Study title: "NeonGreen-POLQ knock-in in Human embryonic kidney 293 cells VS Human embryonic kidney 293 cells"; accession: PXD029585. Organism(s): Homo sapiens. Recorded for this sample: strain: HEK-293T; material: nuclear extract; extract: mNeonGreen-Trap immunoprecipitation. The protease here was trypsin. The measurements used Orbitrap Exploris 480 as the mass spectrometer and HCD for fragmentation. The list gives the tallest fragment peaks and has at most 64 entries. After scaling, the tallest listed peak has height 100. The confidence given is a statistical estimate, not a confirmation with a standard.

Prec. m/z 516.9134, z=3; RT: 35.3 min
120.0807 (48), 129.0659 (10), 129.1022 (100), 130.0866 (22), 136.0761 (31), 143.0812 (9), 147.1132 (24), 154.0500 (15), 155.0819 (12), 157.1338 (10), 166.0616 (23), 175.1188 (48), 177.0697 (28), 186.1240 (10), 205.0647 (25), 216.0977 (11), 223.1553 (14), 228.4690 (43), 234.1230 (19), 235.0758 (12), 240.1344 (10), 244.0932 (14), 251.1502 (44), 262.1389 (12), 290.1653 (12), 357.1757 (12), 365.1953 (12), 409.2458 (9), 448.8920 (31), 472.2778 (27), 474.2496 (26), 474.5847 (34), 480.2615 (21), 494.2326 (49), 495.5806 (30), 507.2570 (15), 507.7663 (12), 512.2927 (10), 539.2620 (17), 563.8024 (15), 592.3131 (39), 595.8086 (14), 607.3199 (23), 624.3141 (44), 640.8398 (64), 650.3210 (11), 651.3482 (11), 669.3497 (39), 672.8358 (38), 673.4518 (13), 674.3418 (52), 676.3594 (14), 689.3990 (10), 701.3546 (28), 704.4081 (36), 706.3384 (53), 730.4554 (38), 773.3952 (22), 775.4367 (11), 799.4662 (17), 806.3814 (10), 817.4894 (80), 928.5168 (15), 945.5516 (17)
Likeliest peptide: M(ox)GPGIDRLGGAGM(ox)ER, 0.99
Chemical formula: C61H105N21O22S2
Precursor mass error: -0.0 ppm
Bond coverage: 7 of 14
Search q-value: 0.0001
Protein match: Heterogeneous nuclear ribonucleoprotein M (HNRNPM, P52272)
Location: 404-418
Identified fragments: [(175.12, "y1"), (177.07, "a2"), (205.06, "b2"), (495.58, "p-64^3"), (539.26, "y10^2"), (563.80, "y11-64^2"), (592.31, "y12-64^2"), (595.81, "y11^2"), (624.31, "y12^2"), (640.84, "y13-64^2"), (669.35, "y14-64^2"), (672.84, "y13^2"), (701.35, "y14^2"), (806.38, "y8")]